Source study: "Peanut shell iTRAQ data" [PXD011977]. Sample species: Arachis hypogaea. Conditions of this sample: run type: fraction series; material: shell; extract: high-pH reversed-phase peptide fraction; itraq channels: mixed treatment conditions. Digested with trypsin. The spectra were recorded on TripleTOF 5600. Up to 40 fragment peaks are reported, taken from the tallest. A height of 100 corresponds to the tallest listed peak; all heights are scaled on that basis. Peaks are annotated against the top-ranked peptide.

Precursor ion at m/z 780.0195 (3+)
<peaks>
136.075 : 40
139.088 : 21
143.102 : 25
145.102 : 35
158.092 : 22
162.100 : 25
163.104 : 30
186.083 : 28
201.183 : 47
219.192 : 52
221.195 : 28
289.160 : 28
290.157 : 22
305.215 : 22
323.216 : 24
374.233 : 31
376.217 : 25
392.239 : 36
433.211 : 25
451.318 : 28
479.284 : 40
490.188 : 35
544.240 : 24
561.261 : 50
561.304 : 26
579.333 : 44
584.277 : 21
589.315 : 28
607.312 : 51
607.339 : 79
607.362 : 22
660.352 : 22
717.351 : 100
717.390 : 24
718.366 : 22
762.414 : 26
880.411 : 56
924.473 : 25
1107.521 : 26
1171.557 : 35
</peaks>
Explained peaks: 289.16 y3, 433.21 y5, 561.26 y6, 660.35 y7, 717.35 y8, 880.41 y9, 392.24 b1, 479.28 b2, 607.34 b3, 924.47 b6, 158.09 y1-NH3, 544.24 y6-NH3, 589.32 b3-H2O, 579.33 a3, 490.19 int. PGYGD, 136.08 immonium Y
Peptide: [+304.2054]-SSQPGYGDAGSM[+15.9949]YGVQGSGGR 90%
PTMs: an iTRAQ 8-plex tag on the N-terminus and oxidation on M12
Mass error: -9.9 ppm
Explained intensity: 48%
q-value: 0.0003
Precursor neutral mass: 2337.037 Da
Order not fixed by the main ion series: P4-Y6, G7-M12, G17-S18, G19-R21